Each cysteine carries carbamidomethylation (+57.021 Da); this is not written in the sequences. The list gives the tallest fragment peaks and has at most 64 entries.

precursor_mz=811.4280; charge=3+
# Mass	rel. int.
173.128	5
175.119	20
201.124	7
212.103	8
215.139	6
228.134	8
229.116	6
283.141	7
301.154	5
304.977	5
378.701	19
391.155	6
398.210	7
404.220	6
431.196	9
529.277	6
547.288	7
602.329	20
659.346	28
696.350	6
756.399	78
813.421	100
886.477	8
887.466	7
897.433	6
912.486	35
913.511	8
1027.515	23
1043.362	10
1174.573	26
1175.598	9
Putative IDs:
* QTAFVKEVVQQFDVGPGPTQTR - secure, 99%
Modified residues: none
Molecular formula: C108H170N30O34
Theoretical neutral mass: 2431.2496 Da
Mass error: +5.2 ppm
Intensity explained: 88%
Backbone bonds with an ion: 11 of 21
Source protein: VWFA domain-containing protein (DPMN_110612, A0A9D4KCQ4)
Protein's organism: Dreissena polymorpha
Observed mass: 2431.262 Da
Residues the ladder does not order: Q1-A3, F4-V5, K6-Q11, P18-T19, Q20-T21
Marked peaks: 175.119 [y1+] | 201.124 [int(EV-CO)] | 212.103 [b2-H2O+] | 228.134 [int(VQ)] | 229.116 [int(EV)] | 283.141 [b3-H2O+] | 301.154 [b3+] | 378.701 [y7++] | 398.210 [y8-H2O++] | 404.220 [y3+] | 431.196 [b4-NH3+] | 529.277 [b5-H2O+] | 547.288 [b5+] | 602.329 [y5+] | 659.346 [y6+] | 756.399 [y7+] | 813.421 [y8+] | 886.477 [b8-NH3+] | 887.466 [b16++] | 912.486 [y9+] | 1027.515 [y10+] | 1174.573 [y11+]

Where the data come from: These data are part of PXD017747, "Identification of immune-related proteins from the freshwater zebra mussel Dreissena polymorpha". This sample is of Dreissena polymorpha origin. The study looks for immune proteins of the zebra mussel Dreissena polymorpha by exposing pooled hemolymph ex vivo for 4 h to the protozoan Cryptosporidium parvum or to RNA poly I:C (a virus mimic), against unexposed controls. Hemocytes and plasma were analysed separately by label-free shotgun proteomics, with five replicates per condition and compartment. Cleaved with trypsin. What were the spectra measured on? Q Exactive HF.